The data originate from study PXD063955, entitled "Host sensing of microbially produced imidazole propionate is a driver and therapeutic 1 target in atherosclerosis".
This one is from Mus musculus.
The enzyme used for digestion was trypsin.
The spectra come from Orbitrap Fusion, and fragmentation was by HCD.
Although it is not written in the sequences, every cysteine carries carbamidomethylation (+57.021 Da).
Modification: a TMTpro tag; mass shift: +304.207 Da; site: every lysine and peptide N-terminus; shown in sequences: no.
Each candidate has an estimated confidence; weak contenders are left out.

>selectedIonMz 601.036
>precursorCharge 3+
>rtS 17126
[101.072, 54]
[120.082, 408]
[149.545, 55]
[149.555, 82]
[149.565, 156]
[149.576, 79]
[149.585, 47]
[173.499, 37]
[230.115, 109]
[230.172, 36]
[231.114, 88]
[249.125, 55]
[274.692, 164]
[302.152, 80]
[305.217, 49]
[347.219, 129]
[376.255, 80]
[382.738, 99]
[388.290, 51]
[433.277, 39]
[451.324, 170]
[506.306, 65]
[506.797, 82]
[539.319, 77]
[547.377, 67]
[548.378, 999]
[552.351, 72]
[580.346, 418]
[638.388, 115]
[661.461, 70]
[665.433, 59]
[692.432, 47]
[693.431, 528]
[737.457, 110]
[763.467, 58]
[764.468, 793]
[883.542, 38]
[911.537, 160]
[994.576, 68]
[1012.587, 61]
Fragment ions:
imm. Q: 101.072
imm. F: 120.082
int(TQ): 230.115
int(FT-H2O): 231.114
int(FT): 249.125
y_2^2+: 274.692
whole tag: 305.217
b_1: 376.255
b_2: 433.277
y_1: 451.324
y_2: 548.378
a_3: 552.351
b_3: 580.346
y_3: 661.461
a_4: 665.433
b_4: 693.431
b_5: 764.468
a_6: 883.542
b_6: 911.537
b_7-H2O: 994.576
b_7: 1012.587
Possible peptides: {"AGFLAFTQLPK": "99%"}
Chemical formula: C74[13C]14H139N15[15N]4O20; Share of listed intensity explained: 75%; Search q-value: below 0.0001; Source protein: DnaJ heat shock protein family (Hsp40) member C13 (Dnajc13, D4AFX7); Position in protein: 440-450; Measured neutral mass: 1800.086 Da; Residues the ladder does not order: none